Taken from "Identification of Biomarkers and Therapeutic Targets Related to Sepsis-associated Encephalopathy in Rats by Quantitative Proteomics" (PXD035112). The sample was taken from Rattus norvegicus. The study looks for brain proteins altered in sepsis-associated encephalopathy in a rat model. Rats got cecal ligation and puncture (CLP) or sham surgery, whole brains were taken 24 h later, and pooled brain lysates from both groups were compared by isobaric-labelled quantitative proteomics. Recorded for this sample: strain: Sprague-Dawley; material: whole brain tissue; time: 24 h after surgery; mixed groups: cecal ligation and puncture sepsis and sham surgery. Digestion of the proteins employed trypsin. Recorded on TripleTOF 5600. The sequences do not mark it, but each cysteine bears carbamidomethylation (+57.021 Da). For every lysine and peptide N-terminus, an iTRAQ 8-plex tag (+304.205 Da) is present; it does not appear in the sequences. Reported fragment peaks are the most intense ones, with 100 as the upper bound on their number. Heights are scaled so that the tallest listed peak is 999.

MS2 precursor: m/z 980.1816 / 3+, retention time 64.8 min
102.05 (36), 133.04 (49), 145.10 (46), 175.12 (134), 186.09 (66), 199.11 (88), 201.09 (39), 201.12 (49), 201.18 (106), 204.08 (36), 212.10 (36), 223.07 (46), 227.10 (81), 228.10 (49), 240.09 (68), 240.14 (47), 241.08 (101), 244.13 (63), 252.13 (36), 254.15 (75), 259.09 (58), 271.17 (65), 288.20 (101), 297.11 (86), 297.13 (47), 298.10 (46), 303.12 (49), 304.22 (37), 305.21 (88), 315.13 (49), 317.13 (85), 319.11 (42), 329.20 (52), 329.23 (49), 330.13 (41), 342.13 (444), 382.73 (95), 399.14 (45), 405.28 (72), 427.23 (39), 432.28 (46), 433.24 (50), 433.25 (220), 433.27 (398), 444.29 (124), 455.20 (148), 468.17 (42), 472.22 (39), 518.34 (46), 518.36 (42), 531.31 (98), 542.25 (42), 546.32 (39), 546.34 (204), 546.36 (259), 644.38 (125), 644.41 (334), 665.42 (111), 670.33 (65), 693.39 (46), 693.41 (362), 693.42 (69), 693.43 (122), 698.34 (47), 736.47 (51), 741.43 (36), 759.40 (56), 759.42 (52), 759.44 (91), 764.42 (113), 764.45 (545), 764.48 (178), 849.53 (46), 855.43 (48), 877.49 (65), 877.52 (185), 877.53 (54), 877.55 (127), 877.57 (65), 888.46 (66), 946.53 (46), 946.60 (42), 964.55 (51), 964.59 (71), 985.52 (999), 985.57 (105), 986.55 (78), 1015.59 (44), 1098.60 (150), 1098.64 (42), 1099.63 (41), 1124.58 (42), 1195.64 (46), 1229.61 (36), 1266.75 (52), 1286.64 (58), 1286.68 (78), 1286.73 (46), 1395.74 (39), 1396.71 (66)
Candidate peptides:
1) QLFALSCAAEEQGMLPEDLSGVIR [near certain]
Modifications: only the fixed ones | Calculated monoisotopic mass: 2937.4883 Da | Mass error: +11.8 ppm | Matched intensity: 48% | Bonds covered: 16 of 23 | Source protein: Guanine nucleotide-binding protein G(i) subunit alpha-2 (Gnai2, P04897) | Precursor neutral mass: 2937.523 Da | Residues whose order the peaks leave open: C7-A8, A9-E10, E11-Q12, G13-M14, P16-E17, L19-S20, G21-V22
Peak identities:
985.52: y9
764.45: b4
433.27: b1
644.41: y6
546.36: b2
1098.60: y10
175.12: y1
877.55: b5
444.29: y4
693.43: b3
665.42: a3
288.20: y2
759.44: y7
199.11: internal PE-CO
317.13: internal QGM
227.10: internal PE
1286.68: y12
405.28: a1
964.59: b6
1396.71: y13-H2O
186.09: internal QG
271.17: y2-NH3
259.09: internal EE
736.47: a4
133.04: immonium C(cam)
201.12: internal LS
315.13: internal EQG
1195.64: b8
518.36: a2
542.25: internal PEDLS
330.13: internal AEE
201.09: internal AE
1395.74: b10
102.05: immonium E
741.43: y7-H2O